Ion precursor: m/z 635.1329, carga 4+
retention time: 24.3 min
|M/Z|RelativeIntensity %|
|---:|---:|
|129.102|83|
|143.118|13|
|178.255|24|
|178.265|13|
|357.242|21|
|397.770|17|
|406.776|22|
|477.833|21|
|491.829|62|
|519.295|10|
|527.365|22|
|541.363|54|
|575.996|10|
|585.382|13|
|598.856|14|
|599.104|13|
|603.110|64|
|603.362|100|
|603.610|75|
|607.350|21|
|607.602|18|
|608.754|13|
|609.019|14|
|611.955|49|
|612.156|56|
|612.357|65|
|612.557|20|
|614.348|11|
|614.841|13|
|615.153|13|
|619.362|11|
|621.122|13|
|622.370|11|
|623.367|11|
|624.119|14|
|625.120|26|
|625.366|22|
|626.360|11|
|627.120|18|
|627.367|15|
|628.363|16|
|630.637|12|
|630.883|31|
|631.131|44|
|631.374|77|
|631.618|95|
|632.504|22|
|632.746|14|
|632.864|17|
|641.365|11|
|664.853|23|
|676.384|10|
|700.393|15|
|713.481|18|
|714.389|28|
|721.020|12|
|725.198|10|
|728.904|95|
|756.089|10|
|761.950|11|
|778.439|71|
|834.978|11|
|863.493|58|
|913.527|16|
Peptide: AKRTKKVGIVGKYGTRYGASLRK
Conf.: 90%
Not ruled out: none close
Modified residues: none
Formula: C113H197N37O29
Explained intensity: 36%
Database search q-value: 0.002
Source protein: Large ribosomal subunit protein eL43 (RPL37A, P61513)
Protein positions: 2-24
Labelled peaks: y12 2+ at 700.393 | y13 2+ at 728.904 | y14 2+ at 778.439 | y14 3+ at 519.295 | y15 2+ at 834.978 | y16 2+ at 863.493 | y16 3+ at 575.996 | y17 3+ at 609.019 | b5 at 585.382 | b6 at 713.481 | b6 2+ at 357.242 | b7 2+ at 406.776 | b9 2+ at 491.829 | b10 2+ at 541.363 | y1-H2O at 129.102 | b7-H2O 2+ at 397.770 | precursor-H2O 4+ at 630.637 | precursor-NH3 4+ at 630.883 | precursor-NH3 4+ isotope at 631.131

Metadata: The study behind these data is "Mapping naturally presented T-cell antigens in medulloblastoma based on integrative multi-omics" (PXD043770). The sample was obtained from Homo sapiens. Recorded for this sample: material: brain tumor tissue; clinical group: medulloblastoma; extract: HLA class II immunoprecipitation (Tü39 and L243). Was there a digestion step? No, the peptides were measured without protease treatment. Fragment spectra were generated by HCD and measured on Orbitrap Fusion Lumos.